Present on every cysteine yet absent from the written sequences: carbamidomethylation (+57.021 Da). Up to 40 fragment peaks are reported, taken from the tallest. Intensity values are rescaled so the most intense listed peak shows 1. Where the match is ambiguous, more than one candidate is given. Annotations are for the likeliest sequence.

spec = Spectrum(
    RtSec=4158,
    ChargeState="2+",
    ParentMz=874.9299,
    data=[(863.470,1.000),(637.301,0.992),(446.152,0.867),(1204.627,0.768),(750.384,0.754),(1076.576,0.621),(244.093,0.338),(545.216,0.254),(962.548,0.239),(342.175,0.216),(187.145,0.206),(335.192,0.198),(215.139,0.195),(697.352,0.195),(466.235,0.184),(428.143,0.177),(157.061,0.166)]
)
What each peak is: 335.192 = y(3)+; 466.235 = y(4)+; 637.301 = y(6)+; 750.384 = y(7)+; 863.470 = y(8)+; 962.548 = y(9)+; 1076.576 = y(10)+; 1204.627 = y(11)+; 446.152 = b(4)+; 545.216 = b(5)+; 428.143 = b(4)-H2O+; 244.093 = internal-DQ; 342.175 = internal-VQN
Top candidate: SDQDVQNVLLGNMSTK (prob. 99%)
Elemental formula: C71H121N21O28S
Theoretical neutral mass: 1747.8411 Da
Mass error: +2.4 ppm
Explained intensity: 90%
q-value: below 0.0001
Order taken from the database: S1-D4, G11-N12, S14-K16

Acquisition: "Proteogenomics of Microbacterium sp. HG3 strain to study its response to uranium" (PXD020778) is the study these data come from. Material from Microbacterium sp. was analysed. Recorded for this sample: strain: HG3. Cleavage enzyme: trypsin. Recorded on Q Exactive HF.